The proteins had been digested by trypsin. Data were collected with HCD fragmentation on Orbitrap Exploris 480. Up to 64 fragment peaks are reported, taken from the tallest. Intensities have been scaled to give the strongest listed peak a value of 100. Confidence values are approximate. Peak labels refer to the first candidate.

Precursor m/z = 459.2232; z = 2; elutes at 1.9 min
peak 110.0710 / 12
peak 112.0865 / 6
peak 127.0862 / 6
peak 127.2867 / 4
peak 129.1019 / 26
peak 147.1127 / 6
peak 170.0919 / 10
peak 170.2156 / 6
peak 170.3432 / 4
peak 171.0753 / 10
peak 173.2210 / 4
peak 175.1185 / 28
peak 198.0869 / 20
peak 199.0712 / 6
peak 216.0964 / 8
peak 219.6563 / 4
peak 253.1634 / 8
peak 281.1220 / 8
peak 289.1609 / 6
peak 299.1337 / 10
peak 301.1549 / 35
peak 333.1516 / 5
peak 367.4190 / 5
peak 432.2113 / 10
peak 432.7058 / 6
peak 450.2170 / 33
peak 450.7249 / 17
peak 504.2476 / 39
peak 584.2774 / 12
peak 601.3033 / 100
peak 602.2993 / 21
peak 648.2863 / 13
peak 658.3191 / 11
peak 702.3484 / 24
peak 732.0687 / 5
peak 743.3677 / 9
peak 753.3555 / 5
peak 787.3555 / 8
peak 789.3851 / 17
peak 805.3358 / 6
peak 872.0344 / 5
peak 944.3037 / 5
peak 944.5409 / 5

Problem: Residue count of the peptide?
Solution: The peptide has 8 residues.

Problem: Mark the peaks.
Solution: imm. R-NH3 (112.0865), y1 (175.1185), b2-H2O (198.0869), b2-NH3 (199.0712), b2 (216.0964), y2 (289.1609), b3-H2O (299.1337), y5(2+) (301.1549), parent-H2O(2+) (450.2170), y4 (504.2476), y5-NH3 (584.2774), y5 (601.3033), y6 (702.3484), y7 (789.3851)

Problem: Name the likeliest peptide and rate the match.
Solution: QSTPSQNR 99%

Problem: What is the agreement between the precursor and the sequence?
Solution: By calculation the m/z is 459.2254, which means an error of -4.8 ppm.

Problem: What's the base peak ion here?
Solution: The signal at m/z 601.3033 is annotated y5: the last 5 residues (PSQNR), charge 1+.

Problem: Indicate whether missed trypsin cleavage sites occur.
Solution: No site was missed.

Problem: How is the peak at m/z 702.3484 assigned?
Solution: At m/z 702.3484: y6, corresponding to the last 6 residues (TPSQNR), charge 1+.